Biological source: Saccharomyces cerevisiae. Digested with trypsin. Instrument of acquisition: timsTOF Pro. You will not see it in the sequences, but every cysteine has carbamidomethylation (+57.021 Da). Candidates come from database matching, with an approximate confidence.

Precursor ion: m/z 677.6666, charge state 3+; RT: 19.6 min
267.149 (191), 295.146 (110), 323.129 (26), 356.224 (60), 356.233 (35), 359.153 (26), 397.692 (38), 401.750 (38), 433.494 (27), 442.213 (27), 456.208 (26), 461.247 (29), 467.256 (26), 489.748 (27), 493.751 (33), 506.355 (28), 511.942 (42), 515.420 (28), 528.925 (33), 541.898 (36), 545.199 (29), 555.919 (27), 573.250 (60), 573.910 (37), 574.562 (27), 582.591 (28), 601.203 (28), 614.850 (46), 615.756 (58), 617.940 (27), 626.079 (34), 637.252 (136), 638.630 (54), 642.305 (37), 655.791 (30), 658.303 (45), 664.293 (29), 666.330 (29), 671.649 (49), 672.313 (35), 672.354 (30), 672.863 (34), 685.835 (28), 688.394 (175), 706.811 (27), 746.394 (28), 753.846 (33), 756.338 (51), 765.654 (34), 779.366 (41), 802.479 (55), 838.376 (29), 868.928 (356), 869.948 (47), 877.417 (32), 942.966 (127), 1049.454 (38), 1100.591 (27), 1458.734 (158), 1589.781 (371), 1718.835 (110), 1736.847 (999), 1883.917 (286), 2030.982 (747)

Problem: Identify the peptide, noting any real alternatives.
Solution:
1) FFFMDDKPSDISVQQVK (confidence 99%)

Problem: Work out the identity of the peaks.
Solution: 688.39 y6 | 1100.59 y10 | 614.85 y11^2 | 672.35 y12^2 | 1458.73 y13 | 1589.78 y14 | 1736.85 y15 | 868.93 y15^2 | 1883.92 y16 | 295.15 b2 | 442.21 b3 | 573.25 b4 | 615.76 b10^2 | 672.31 b11^2 | 1718.84 y15-H2O | 706.81 b12-H2O^2 | 756.34 b13-H2O^2 | 267.15 a2 | 2030.98 p | 359.15 internal-DDK | 456.21 internal-DDKP